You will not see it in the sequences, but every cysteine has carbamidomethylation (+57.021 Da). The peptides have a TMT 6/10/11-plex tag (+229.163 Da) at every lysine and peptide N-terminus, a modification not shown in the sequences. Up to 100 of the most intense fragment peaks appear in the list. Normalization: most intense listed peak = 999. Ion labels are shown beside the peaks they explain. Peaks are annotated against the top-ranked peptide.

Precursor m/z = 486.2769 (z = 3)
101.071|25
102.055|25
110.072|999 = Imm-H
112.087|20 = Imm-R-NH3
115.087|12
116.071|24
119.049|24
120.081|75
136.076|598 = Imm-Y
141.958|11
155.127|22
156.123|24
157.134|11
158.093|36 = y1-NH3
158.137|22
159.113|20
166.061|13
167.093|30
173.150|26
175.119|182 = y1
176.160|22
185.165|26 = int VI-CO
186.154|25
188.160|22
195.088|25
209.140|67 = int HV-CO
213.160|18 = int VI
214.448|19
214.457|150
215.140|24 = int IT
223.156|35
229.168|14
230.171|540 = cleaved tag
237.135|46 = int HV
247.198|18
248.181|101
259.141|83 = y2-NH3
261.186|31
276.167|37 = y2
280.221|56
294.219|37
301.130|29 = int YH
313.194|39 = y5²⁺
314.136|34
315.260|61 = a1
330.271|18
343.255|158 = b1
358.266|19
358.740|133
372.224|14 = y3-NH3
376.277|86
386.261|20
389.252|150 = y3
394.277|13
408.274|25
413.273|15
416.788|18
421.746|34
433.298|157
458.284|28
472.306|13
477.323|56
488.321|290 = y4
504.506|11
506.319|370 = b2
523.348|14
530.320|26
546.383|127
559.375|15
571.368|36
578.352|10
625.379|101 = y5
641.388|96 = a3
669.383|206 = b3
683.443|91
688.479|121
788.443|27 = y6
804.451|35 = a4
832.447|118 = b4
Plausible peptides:
1. IYYYHVITR, 0.99
Mods: only the fixed ones; Formula: C68[13C]4H106N15[15N]O16; Precursor error: +0.8 ppm; Explained intensity: 68%; Bonds covered: 8 of 8; Neutral mass: 1455.809 Da

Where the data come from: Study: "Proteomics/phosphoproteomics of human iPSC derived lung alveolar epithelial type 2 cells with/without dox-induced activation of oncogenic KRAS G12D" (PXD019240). The origin of the sample is Homo sapiens. Conditions of this sample: strain: iPSC line with NKX2-1 GFP and SFTPC tdTomato reporters; material: iPSC-derived alveolar epithelial type 2 cells; genotype: doxycycline-inducible KRAS G12D in AAVS1; extract: whole proteome; tmt mix: doxycycline vs vehicle. Protease: trypsin. Mass spectrometer: Q Exactive HF-X. These are deconvoluted peaks, so an ion of higher charge, the precursor included, can appear at its 1+ m/z.